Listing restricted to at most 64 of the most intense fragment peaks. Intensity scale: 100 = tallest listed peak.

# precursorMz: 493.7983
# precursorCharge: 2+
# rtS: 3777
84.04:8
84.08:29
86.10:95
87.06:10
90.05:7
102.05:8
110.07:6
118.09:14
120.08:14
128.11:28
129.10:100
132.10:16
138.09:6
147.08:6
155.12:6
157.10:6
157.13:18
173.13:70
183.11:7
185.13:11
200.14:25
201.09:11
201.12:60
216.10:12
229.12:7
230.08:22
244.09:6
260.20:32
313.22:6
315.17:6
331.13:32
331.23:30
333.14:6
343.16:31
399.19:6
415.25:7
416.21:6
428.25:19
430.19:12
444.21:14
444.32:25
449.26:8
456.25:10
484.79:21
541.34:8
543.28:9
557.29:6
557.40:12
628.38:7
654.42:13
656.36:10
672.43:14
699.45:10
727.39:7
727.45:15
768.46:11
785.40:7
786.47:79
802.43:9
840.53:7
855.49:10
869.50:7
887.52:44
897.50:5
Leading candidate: VTNDIIAKL 0.99
Chemical formula: C44H79N11O14
Intensity explained: 69%
Bond coverage: 8 of 8
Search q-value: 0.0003
Protein match: Centromere-associated protein E (CENPE, Q02224)
Protein positions: 2413-2421
Assigned peaks: y1 132.10; y2 260.20; y3 331.23; y4 444.32; y5 557.40; y6 672.43; y7 786.47; y8 887.52; b2 201.12; b3 315.17; b4 430.19; b5 543.28; b6 656.36; b7 727.39; b8 855.49; b8++ 428.25; y6-H2O 654.42; y7-H2O 768.46; y8-H2O 869.50; b2-H2O 183.11; a2 173.13; prec-H2O++ 484.79; int. AK 200.14; int. TN 216.10; int. DI 229.12; int. ND 230.08; int. TND 331.13; int. NDI 343.16; int. TNDI 444.21; int. NDII 456.25; immonium K-NH3 84.08; immonium L/I 86.10; immonium N 87.06
Probably mixed in: ALKDLINEA (2+), giving y1 90.05; b2 185.13; b3 313.22; y3 333.14; b5 541.34; y7 802.43; b8 897.50

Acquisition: Organism(s): Homo sapiens. Experimental condition: run type: fraction series; strain: SK-N-MC expressing HLA-A*02:01; material: cells; health: Ewing sarcoma; treatment: interferon gamma; dose: 100 IU/mL; time: 24 h; extract: HLA class I peptides (bb7.2 immunoprecipitation); fraction: 2. The peptides went into the measurement without being digested by a protease. Note that the data were acquired on Orbitrap Fusion with HCD fragmentation.